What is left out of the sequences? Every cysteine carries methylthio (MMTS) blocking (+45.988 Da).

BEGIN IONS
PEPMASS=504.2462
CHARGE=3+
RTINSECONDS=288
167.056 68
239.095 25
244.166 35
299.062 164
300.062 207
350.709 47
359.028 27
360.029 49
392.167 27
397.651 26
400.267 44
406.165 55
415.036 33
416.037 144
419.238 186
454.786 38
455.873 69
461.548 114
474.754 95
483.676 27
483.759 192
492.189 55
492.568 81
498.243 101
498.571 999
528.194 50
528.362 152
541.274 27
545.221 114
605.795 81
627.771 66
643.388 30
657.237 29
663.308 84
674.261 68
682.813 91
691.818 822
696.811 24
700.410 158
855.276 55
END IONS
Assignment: KGDEDEHGDKRPK
Est. probability: 99%
Alternatives: none
Formula: C61H99N21O24
Calculated monoisotopic mass: 1509.7172 Da
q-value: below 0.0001
From protein: Probable ATP-dependent RNA helicase DDX23 (Ddx23, D3Z0M9)
Residues: 125-137
Organism: Mus musculus
Residues whose order the peaks leave open: none
Explained peaks: 498.571 is precursor-NH3^3; 691.818 is y12^2; 483.759 is y8^2; 419.238 is y7^2; 700.410 is y6; 528.362 is y4; 461.548 is y12^3; 545.221 is b5; 498.243 is precursor-H2O^3; 474.754 is y8-H2O^2; 682.813 is b12^2; 663.308 is y11^2; 605.795 is y10^2; 674.261 is b6; 492.189 is b9^2; 406.165 is b7^2; 528.194 is b5-NH3; 350.709 is y6^2; 400.267 is y3; 244.166 is y2; 643.388 is y5; 657.237 is b6-NH3; 541.274 is y9^2; 483.676 is b9-NH3^2; 397.651 is b7-NH3^2

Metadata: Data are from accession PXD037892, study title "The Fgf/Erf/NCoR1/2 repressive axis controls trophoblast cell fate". The sample analysed here came from Mus musculus. The sample: strain: TSGFP trophoblast stem cell line; material: trophoblast stem cells; genotype: Tbl1x-3xFlag overexpression; treatment: PD0325901; dose: 3 µM; extract: anti-FLAG co-immunoprecipitation of nuclear extract, on-bead digest; method: Orbitrap Fusion Lumos. Cleaved with trypsin. Fragmentation used: HCD.